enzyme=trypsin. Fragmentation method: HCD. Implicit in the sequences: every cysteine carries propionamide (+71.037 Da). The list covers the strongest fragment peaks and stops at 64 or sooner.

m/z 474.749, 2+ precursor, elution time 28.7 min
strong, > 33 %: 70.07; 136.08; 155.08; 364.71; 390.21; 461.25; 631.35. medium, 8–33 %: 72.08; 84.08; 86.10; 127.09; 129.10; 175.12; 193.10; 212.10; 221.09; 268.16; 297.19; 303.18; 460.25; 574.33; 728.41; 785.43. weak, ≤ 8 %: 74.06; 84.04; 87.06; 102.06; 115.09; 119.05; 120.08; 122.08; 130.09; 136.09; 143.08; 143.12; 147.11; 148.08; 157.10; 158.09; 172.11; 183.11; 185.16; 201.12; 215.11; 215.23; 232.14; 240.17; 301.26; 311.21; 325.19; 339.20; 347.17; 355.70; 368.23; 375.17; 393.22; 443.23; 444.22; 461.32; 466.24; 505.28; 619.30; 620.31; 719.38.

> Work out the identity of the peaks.
70.07 is Imm-P | 86.10 is Imm-L/I | 127.09 is int GP-CO | 136.08 is Imm-Y | 155.08 is int GP | 158.09 is y1-NH3 | 175.12 is y1 | 193.10 is a2 | 212.10 is int GPG | 215.11 is y2-NH3 | 221.09 is b2 | 232.14 is y2 | 268.16 is int PGL | 303.18 is y3 | 325.19 is int GPGL | 339.20 is int PGLA | 347.17 is a4 | 355.70 is y8-H2O++ | 364.71 is y8++ | 375.17 is b4 | 390.21 is y4 | 393.22 is y9++ | 443.23 is y5-H2O | 444.22 is y5-NH3 | 461.25 is y5 | 466.24 is parent-NH3++ | 574.33 is y6 | 631.35 is y7 | 728.41 is y8 | 785.43 is y9

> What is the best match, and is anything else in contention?
#1 YGPGLASAGR, 99%

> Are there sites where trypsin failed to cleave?
Missed cleavages: none.

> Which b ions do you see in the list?
b2 and b4.

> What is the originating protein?
Uncharacterized protein (PANT1444_LOCUS11081, A0A7S0ENH1, Phaeocystis antarctica), residues 155 to 164.

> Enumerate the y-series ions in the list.
y1, y2, y3, y4, y5, y6, y7, y8 and y9.